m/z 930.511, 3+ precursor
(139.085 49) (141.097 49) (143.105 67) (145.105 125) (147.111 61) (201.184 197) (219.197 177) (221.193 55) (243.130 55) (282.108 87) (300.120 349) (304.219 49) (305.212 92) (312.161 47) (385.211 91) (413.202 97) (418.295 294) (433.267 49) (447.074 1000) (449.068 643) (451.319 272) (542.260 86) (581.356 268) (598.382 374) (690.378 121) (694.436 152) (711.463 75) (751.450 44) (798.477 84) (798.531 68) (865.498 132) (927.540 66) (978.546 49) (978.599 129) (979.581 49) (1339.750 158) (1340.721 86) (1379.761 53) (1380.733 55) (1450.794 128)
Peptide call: [+304.2054]-LYIGNLSENAAPSDLESIFK[+304.2054]
Chance of being right: 99%
Elemental formula: C112[13C]14H201N29[15N]2O39; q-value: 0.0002; Protein match: Insulin-like growth factor 2 mRNA-binding protein 3 (IGF2BP3, O00425); Observed mass: 2788.511 Da; Residues whose order the peaks leave open: G4-N5, S7-A10, P12-L15, E16-S17
Explained peaks: 451.319 is y1 | 598.382 is y2 | 711.463 is y3 | 927.540 is y5 | 1339.750 is y9 | 418.295 is b1 | 581.356 is b2 | 694.436 is b3 | 865.498 is b5 | 978.599 is b6 | 1379.761 is b10 | 1450.794 is b11 | 282.108 is internal-PSD-H2O | 300.120 is internal-PSD | 413.202 is internal-PSDL | 305.212 is intact tag

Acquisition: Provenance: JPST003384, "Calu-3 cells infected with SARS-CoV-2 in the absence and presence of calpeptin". organism=Homo sapiens. The study examines how the proteome of the human lung adenocarcinoma cell line Calu-3 changes on SARS-CoV-2 infection. Infection was done with and without calpeptin, a cysteine protease inhibitor that acts on the viral protease Mpro and on host cathepsin L and calpain. Each sample was fractionated, apparently by cation exchange, and the fractions were analysed by LC-MS/MS. Experimental condition: strain: Calu-3; material: cells. Proteins were cut into peptides with trypsin. Note that the instrument was TripleTOF 5600.